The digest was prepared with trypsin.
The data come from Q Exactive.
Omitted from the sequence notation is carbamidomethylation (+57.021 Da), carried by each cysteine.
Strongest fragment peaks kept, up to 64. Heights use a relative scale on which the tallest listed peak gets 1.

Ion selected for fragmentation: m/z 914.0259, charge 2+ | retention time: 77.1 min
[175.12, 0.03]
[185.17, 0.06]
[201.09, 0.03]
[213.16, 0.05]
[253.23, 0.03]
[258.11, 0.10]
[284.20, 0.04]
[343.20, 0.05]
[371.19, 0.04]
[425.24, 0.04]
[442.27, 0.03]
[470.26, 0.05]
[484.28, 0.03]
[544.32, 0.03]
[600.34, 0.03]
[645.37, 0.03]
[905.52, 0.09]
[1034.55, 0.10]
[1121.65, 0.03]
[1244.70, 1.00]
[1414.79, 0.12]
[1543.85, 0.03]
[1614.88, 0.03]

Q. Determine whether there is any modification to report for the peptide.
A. None to report.

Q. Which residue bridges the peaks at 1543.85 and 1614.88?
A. They sit 71.03 apart, and that matches alanine (A) (residue mass 71.04).

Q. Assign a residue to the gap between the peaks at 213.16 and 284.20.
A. The gap is 71.04, which matches alanine (A), residue mass 71.04.

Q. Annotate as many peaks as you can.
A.
175.12  y1 +R
544.32  y5
645.37  y6 +T
905.52  y8 +FI
1034.55  y9 +E
1244.70  y11 +PL
1414.79  y13 +GL
1543.85  y14 +E
1614.88  y15 +A
213.16  b2 +LV
284.20  b3 +A
470.26  b5 +EG
185.17  a2
442.27  a5
201.09  internal-AE
258.11  internal-AEG
371.19  internal-AEGL
600.34  internal-PLEFI

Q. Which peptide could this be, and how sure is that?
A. LVAEGLPLEFITIANAR (confidence 0.99)

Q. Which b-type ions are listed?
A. b2, b3 and b5.

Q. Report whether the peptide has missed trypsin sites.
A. No site was missed.

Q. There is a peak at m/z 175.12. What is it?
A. Assignment for m/z 175.12: y1, i.e. the last residue (R), charge 1+.